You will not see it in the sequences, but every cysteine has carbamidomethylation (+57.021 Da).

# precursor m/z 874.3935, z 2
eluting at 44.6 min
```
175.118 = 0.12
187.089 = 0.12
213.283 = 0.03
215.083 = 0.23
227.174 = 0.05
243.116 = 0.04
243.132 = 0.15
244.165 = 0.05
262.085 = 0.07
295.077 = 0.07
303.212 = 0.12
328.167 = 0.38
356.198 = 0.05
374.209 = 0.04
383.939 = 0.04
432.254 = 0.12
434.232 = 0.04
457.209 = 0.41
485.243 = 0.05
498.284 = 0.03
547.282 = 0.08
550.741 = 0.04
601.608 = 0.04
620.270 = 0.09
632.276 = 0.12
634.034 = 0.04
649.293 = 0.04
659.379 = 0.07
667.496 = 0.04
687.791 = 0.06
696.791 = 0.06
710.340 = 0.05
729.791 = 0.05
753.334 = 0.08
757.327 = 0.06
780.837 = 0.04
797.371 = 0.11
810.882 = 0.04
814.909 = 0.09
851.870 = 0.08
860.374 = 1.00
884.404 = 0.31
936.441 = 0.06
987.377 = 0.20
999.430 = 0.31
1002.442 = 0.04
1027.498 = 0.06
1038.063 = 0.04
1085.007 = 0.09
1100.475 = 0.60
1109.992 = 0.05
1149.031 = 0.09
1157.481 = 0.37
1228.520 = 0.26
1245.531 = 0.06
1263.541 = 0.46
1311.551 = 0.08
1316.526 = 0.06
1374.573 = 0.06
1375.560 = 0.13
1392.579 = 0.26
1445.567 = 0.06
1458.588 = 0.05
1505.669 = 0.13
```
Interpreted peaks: nothing assigned
ID: unassigned

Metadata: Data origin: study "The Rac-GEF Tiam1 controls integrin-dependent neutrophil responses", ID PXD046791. This one is from Mus musculus. Sample details: material: neutrophils; treatment: fMLP; bait GST-Rac1-G15A; extract: GST-Rac1-G15A pull-down, high-pH reversed-phase fractions. The peptides result from digestion with trypsin. Run on Orbitrap Fusion Lumos, fragmented with HCD.